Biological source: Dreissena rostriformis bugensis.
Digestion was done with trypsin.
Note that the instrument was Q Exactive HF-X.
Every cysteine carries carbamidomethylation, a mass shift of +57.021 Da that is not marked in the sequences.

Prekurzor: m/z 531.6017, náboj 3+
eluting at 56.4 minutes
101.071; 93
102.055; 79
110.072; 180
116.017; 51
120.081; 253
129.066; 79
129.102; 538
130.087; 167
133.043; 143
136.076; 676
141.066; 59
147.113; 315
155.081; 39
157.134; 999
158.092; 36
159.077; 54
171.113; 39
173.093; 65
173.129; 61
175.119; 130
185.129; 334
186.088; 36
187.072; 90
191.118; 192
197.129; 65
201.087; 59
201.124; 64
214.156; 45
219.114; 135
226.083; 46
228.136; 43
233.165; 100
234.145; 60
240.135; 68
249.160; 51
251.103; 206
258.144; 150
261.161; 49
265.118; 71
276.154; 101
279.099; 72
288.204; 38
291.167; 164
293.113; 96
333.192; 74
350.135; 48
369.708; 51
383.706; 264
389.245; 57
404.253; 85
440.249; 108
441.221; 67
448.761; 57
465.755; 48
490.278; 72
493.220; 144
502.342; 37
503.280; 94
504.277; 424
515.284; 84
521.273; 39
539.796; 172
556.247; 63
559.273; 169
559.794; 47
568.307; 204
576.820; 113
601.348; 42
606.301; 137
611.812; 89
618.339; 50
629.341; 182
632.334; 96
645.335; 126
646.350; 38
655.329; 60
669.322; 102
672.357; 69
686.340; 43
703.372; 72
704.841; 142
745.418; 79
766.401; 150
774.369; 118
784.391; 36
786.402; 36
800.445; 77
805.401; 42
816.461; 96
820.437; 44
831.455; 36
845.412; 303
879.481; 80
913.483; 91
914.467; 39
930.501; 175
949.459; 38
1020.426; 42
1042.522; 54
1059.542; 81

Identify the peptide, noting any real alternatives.
ALADYENANKNLEK (confidence 0.99)

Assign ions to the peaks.
102.055 [imm E], 129.102 [y1-18], 130.087 [y1-17], 136.076 [imm Y], 147.113 [y1], 157.134 [a2], 185.129 [b2], 258.144 [y2-18], 276.154 [y2], 350.135 [internal ADY], 389.245 [y3], 465.755 [y8^2], 503.280 [y4], 521.273 [y9-18^2], 611.812 [y10^2], 669.322 [y11^2], 704.841 [y12^2], 745.418 [y6], 816.461 [y7], 913.483 [y8-17], 930.501 [y8], 1042.522 [y9-17], 1059.542 [y9]
Probable co-eluting peptide: MREIVHIQAGQCGNQIGSK/4 at m/z 532.27, with 234.145 [y2], 291.167 [y3], 404.253 [y4], 629.341 [b5], 646.350 [y6], 703.372 [y7], 766.401 [b6]